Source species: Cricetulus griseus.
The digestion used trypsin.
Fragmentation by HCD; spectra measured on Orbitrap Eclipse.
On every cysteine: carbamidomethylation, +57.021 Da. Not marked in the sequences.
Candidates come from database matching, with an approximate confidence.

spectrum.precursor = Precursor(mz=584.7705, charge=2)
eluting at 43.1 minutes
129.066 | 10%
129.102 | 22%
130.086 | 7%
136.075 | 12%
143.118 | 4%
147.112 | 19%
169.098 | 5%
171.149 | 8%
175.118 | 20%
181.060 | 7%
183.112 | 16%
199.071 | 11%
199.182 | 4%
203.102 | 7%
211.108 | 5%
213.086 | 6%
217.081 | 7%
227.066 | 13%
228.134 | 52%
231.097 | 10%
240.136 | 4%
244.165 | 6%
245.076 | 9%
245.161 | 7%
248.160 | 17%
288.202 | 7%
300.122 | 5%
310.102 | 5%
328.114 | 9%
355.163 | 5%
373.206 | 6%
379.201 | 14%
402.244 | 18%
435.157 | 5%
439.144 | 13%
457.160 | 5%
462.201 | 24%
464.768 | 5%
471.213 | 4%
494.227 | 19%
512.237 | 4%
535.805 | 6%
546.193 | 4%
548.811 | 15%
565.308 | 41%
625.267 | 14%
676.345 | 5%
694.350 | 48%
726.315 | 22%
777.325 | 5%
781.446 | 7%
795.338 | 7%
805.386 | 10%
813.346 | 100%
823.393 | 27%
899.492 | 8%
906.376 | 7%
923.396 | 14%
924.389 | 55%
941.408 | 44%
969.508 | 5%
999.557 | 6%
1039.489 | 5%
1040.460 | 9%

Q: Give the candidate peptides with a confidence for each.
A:
* GAVQSTMDMTK | 99%

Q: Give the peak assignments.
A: b2 at 129.07 | y1-H2O at 129.10 | y1-NH3 at 130.09 | y1 at 147.11 | b3 at 228.13 | y2 at 248.16 | y3 at 379.20 | STMD internal at 435.16 | y8-H2O^2 at 462.20 | y4 at 494.23 | y5 at 625.27 | y6 at 726.32 | y7-H2O at 795.34 | y7 at 813.35 | y8-H2O at 923.40 | y8 at 941.41
Probably mixed in: EDTEEYNLR (2+, m/z 584.76): y1 at 175.12 | b2 at 245.08 | y2 at 288.20 | y3 at 402.24 | y4 at 565.31 | y5 at 694.35 | y6 at 823.39